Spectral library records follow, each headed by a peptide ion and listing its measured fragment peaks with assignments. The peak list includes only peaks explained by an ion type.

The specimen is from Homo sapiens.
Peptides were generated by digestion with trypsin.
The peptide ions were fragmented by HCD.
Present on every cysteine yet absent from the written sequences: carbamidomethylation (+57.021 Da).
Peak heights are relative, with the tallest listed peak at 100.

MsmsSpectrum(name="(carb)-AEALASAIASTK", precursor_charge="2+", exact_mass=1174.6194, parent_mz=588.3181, mz=np.array([147.113, 157.133, 159.076, 173.092, 185.128, 201.087, 244.092, 248.160, 287.134, 296.161, 314.170, 315.129, 335.192, 343.197, 388.220, 406.228, 428.214, 499.251, 519.313, 590.352, 677.381, 730.412, 748.419, 843.498, 861.503, 932.538]), h=np.array([7, 4, 2, 3, 4, 15, 72, 7, 9, 2, 2, 99, 16, 2, 2, 19, 27, 8, 12, 15, 50, 4, 100, 2, 37, 27]), assignment=["y(1)", "internal AL-CO", "internal AS", "internal EA-CO", "internal AL", "internal EA", "b(2)", "y(2)", "a(3)", "internal EAL-H2O", "internal EAL", "b(3)", "y(3)", "internal ALAS", "y(4)-H2O", "y(4)", "b(4)", "b(5)", "y(5)", "y(6)", "y(7)", "y(8)-H2O", "y(8)", "y(9)-H2O", "y(9)", "y(10)"])
Conf.: 99%